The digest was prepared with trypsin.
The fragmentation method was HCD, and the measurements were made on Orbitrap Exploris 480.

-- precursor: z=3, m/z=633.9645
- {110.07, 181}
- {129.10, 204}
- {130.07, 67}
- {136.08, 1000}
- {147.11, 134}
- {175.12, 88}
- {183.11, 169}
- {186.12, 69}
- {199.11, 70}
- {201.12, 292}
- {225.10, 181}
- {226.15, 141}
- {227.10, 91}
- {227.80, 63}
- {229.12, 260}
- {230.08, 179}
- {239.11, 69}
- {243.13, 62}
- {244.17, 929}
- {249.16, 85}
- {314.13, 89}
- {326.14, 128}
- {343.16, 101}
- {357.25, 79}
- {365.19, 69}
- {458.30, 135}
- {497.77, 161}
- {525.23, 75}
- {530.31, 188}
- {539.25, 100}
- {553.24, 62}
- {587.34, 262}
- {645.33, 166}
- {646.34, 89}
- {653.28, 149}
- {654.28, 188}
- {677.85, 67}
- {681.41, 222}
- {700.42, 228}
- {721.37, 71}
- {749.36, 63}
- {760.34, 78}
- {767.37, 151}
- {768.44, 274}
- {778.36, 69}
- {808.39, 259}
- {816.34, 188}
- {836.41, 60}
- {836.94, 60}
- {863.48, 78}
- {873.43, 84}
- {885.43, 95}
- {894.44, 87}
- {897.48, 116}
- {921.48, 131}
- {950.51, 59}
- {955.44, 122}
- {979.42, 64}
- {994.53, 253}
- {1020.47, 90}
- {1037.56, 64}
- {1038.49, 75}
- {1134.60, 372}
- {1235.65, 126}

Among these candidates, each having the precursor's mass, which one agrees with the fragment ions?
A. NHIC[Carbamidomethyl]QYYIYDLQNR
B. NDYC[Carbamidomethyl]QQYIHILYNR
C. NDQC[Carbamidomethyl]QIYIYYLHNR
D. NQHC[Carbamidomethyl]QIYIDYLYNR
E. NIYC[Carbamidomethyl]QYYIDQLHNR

A, NHIC[Carbamidomethyl]QYYIYDLQNR.

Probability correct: 0.99
Ions assigned:
Imm-H 110.07
Imm-Y 136.08
y1 175.12
b3 365.19
b4 525.23
y4 530.31
y5 645.33
b5 653.28
y6 808.39
b6 816.34
y7 921.48
b7 979.42
Likely interfering peptide: LDNVSHTPSSYIETLPK (3+, m/z 634.33): y1 147.11, b2 229.12, y2 244.17, b3 343.16, y3 357.25, y4 458.30, y5 587.34, y6 700.42, b7 767.37, y8 950.51, y9 1037.56, b10 1038.49, y10 1134.60, y11 1235.65